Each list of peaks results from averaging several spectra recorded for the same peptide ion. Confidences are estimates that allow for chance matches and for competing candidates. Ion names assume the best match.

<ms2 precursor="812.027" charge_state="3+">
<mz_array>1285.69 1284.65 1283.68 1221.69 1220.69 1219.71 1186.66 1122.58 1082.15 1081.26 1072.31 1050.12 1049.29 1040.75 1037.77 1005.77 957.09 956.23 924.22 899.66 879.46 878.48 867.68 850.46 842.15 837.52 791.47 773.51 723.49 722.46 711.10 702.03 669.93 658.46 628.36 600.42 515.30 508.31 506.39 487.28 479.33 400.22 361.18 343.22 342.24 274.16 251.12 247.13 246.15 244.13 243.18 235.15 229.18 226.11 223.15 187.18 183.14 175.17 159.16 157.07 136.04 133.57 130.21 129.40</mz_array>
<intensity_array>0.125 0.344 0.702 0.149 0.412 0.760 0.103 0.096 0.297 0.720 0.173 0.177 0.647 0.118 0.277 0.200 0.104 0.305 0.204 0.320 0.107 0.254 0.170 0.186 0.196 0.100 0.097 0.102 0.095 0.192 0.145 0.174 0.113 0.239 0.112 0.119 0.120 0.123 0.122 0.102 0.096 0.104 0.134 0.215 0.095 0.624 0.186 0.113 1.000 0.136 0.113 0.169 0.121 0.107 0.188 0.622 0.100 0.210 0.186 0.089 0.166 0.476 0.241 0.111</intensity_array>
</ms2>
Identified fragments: y1 (175.17) | y4 (508.31) | y6 (722.46) | y7 (837.52) | y10 (1186.66) | y11 (1283.68) | y12^2 (711.10) | y14^2 (842.15) | y15^2 (899.66) | y16^2 (956.23) | y17^2 (1037.77) | y18^2 (1081.26) | b2 (274.16) | b3 (361.18) | y12-H2O^2 (702.03) | b3-H2O (343.22) | a2 (246.15) | immonium Y (136.04) | immonium W (159.16) | y6 iso1 (723.49) | y11 iso1 (1284.65)
Possible sequences: {"SWSYIDFDHPTTFDTLAM(+15.99)DR": "99%"}
Modifications: oxidation on M18; Explained intensity: 43%; Backbone bonds with an ion: 12 of 19

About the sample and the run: The sample was prepared from Zea mays. Spectra were acquired by HCD fragmentation. Fragment m/z values are accurate only to about 0.5.